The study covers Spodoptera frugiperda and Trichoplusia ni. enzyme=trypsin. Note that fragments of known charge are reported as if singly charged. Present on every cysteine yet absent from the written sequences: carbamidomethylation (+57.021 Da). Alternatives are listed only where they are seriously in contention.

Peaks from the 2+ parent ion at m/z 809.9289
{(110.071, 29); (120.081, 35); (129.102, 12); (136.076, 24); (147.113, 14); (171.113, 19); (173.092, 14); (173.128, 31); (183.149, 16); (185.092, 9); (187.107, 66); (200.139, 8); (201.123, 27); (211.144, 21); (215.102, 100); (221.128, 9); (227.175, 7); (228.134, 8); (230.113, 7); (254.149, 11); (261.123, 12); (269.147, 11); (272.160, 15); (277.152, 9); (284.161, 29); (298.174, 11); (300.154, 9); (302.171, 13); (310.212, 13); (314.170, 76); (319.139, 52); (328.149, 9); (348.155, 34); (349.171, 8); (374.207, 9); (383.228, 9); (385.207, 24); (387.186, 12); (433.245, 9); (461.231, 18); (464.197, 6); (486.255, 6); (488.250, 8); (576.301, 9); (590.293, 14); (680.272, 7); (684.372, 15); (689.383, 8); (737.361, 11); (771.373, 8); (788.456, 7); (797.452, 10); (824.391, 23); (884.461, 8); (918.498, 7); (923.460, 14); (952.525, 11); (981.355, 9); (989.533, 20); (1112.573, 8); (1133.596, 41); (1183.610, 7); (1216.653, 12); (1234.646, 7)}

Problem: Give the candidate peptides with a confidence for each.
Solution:
  DVVATPLVSFGTIHY	99%

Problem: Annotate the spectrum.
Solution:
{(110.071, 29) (imm. H); (120.081, 35) (imm. F); (129.102, 12) (?); (136.076, 24) (imm. Y); (147.113, 14) (?); (171.113, 19) (internal-VA); (173.092, 14) (internal-AT); (173.128, 31) (?); (183.149, 16) (internal-PL-CO); (185.092, 9) (?); (187.107, 66) (a2); (200.139, 8) (?); (201.123, 27) (?); (211.144, 21) (internal-PL); (215.102, 100) (b2); (221.128, 9) (?); (227.175, 7) (?); (228.134, 8) (?); (230.113, 7) (?); (254.149, 11) (internal-VAT-H2O); (261.123, 12) (?); (269.147, 11) (?); (272.160, 15) (internal-VAT); (277.152, 9) (?); (284.161, 29) (?); (298.174, 11) (?); (300.154, 9) (?); (302.171, 13) (?); (310.212, 13) (internal-PLV); (314.170, 76) (b3); (319.139, 52) (y2); (328.149, 9) (?); (348.155, 34) (?); (349.171, 8) (?); (374.207, 9) (?); (383.228, 9) (internal-ATPL); (385.207, 24) (b4); (387.186, 12) (?); (433.245, 9) (?); (461.231, 18) (?); (464.197, 6) (?); (486.255, 6) (b5); (488.250, 8) (?); (576.301, 9) (?); (590.293, 14) (y5); (680.272, 7) (?); (684.372, 15) (?); (689.383, 8) (?); (737.361, 11) (y6); (771.373, 8) (?); (788.456, 7) (?); (797.452, 10) (?); (824.391, 23) (y7); (884.461, 8) (?); (918.498, 7) (?); (923.460, 14) (y8); (952.525, 11) (?); (981.355, 9) (?); (989.533, 20) (?); (1112.573, 8) (?); (1133.596, 41) (y10); (1183.610, 7) (?); (1216.653, 12) (?); (1234.646, 7) (y11)}

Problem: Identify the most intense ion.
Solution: The ion b2 accounts for m/z 215.102: the first 2 residues (DV), charge 1+.

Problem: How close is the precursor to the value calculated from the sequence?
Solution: Error +1.8 ppm vs. calculated m/z 809.9274.

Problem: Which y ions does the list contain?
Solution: y2, y5, y6, y7, y8, y10 and y11.